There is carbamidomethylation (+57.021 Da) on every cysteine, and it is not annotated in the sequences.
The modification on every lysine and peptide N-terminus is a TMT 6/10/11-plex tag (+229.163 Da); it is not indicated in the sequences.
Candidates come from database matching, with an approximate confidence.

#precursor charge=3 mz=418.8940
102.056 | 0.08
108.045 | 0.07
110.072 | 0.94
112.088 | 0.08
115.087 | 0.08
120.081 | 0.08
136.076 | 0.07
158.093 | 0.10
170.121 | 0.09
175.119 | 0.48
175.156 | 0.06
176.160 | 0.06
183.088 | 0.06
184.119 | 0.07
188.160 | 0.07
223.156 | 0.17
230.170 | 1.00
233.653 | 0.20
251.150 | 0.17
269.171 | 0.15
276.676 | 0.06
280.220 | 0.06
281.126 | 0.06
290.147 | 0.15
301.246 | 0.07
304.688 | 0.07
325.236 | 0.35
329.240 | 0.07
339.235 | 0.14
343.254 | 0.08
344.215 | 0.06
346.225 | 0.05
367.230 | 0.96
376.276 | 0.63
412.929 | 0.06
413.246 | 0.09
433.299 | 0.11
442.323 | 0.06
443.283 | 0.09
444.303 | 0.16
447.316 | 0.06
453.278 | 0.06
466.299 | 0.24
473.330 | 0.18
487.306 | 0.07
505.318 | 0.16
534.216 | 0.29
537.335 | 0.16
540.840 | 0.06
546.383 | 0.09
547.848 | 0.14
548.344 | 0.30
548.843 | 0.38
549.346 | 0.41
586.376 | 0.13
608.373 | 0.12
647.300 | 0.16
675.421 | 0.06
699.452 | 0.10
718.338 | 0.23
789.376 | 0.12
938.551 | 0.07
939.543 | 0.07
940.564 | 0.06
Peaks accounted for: 175.119 (y1), 290.147 (y2), 534.216 (y4), 647.300 (y5), 718.338 (y6), 789.376 (y7), 367.230 (b1), 184.119 (b1^2), 466.299 (b2), 233.653 (b2^2), 537.335 (b3), 269.171 (b3^2), 608.373 (b4), 304.688 (b4^2), 158.093 (y1-NH3), 339.235 (a1), 102.056 (immonium E), 110.072 (immonium H), 112.088 (immonium R-NH3), 230.170 (cleaved tag)
Proposed peptide: HVAALDEDR
Probability correct: 0.99
Backbone bonds with an ion: 7 of 8
Source protein: Hexokinase-3 (Hk3, Q3TRM8)
Protein's organism: Mus musculus
Measured neutral mass: 1253.660 Da

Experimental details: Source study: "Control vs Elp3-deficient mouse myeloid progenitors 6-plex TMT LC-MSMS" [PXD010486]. Sample source (organism): Mus musculus. The study asks how loss of the tRNA-modifying Elongator subunit Elp3 changes the proteome of mouse bone marrow myeloid progenitors. Three pooled control (Elp3fl/fl) and three Elp3-deficient (Elp3fl/fl vav-iCre) samples were labelled with TMT 6-plex, combined and analysed together. Sample details: material: bone marrow myeloid progenitor cells (Lineage- Sca1- Kit+); genotypes mixed: control (Elp3 floxed) and Elp3-deficient (Elp3 floxed vav-iCre), 3 each. enzyme=trypsin. Data acquired on Q Exactive.